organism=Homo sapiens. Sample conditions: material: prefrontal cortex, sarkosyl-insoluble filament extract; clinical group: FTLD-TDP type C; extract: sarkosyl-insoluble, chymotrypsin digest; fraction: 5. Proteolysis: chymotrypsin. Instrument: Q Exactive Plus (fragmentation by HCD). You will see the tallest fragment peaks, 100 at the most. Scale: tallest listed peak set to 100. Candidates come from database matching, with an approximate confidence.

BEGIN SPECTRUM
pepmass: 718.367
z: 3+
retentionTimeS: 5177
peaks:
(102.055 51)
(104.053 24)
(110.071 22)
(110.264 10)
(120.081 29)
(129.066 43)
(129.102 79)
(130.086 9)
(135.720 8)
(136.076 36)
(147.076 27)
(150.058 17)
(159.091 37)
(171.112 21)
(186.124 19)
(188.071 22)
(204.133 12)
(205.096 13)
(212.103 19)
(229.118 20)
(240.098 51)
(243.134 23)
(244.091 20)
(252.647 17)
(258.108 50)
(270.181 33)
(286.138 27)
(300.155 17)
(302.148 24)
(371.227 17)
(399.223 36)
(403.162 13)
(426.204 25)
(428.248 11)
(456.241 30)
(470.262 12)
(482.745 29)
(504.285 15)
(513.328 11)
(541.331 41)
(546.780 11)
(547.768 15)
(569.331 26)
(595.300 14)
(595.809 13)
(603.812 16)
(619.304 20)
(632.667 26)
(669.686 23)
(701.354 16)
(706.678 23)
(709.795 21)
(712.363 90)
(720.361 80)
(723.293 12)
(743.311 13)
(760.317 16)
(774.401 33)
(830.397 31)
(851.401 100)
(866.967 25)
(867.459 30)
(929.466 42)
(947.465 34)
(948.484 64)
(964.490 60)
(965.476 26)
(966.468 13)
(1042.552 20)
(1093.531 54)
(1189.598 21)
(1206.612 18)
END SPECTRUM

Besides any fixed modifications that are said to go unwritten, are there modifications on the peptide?
No.

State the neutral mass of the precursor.
Using (m/z − 1.00728) × 3, the mass is 2152.079 Da.

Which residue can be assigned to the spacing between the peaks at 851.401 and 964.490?
The step is 113.089; leucine or isoleucine (L/I) has residue mass 113.084 and matches it.

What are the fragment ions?
m/z 204.133: y2
m/z 504.285: y5
m/z 252.647: y5++
m/z 619.304: y6
m/z 720.361: y7
m/z 851.401: y8
m/z 426.204: y8++
m/z 964.490: y9
m/z 482.745: y9++
m/z 1093.531: y10
m/z 1206.612: y11
m/z 603.812: y11++
m/z 774.401: y14++
m/z 866.967: y16++
m/z 948.484: y17++
m/z 632.667: y17+++
m/z 258.108: b2
m/z 947.465: b8
m/z 1189.598: b10
m/z 595.300: b10++
m/z 129.102: y1-H2O
m/z 130.086: y1-NH3
m/z 186.124: y2-H2O
m/z 240.098: b2-H2O
m/z 403.162: b3-H2O
m/z 701.354: b6-H2O
m/z 830.397: b7-H2O
m/z 929.466: b8-H2O
m/z 1042.552: b9-H2O
m/z 966.468: b17-H2O++
m/z 102.055: a1
m/z 712.363: precursor-H2O+++
m/z 229.118: int EV
m/z 243.134: int IE
m/z 371.227: int KIE
m/z 428.248: int GKIE
m/z 104.053: imm M
m/z 136.076: imm Y

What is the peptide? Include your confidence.
- EQYGKIEVIEIMTDRGSGK (prob. 99%)